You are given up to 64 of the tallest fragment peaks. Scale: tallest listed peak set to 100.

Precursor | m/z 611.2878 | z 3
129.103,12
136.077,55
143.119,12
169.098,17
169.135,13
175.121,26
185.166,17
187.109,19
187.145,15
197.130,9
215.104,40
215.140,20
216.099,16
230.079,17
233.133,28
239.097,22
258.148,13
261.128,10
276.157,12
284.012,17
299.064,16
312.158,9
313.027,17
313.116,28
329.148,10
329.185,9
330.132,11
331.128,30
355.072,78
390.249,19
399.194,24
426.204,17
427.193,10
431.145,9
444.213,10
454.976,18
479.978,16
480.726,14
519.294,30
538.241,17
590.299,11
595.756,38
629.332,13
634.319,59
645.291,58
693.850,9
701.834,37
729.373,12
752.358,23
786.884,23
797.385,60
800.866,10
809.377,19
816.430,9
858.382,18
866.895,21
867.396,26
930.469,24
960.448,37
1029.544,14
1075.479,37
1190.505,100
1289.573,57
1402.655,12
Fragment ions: {"y1": 175.121, "y3": 390.249, "y4": 519.294, "y5": 634.319, "y6": 797.385, "y6^2": 399.194, "y7": 960.448, "y7^2": 480.726, "y8": 1075.479, "y8^2": 538.241, "y9": 1190.505, "y9^2": 595.756, "y10": 1289.573, "y10^2": 645.291, "y11": 1402.655, "y11^2": 701.834, "y12^2": 752.358, "y13^2": 809.377, "y14^2": 866.895, "b2": 215.104, "b3": 329.148, "y13-NH3^2": 800.866, "y14-NH3^2": 858.382, "a2": 187.109, "internal TL-CO": 187.145, "internal TL-H2O": 197.130, "internal TL": 215.140, "internal NT": 216.099, "internal N[Deamidated]N": 230.079, "internal N[Deamidated]NT-H2O": 313.116, "internal NTL": 329.185, "internal VDD": 330.132, "internal N[Deamidated]NT": 331.128, "internal N[Deamidated]NTL": 444.213, "Imm-Y": 136.077, "y14^2+i": 867.396}
Proposed sequence: VN[Deamidated]NTLVDDYYDESKR
Confidence in the match: confident
Chemical formula: C78H118N20O31
Share of listed intensity explained: 68%
From protein: Interleukin-1 receptor-like 2 (IL1RL2, Q9HB29)
Position in protein: 265-279
Neutral mass: 1830.842 Da
Stretches of unproven order: S13-K14

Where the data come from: The sample comes from Homo sapiens. Protein digestion was performed with trypsin. Peptide fragmentation: HCD.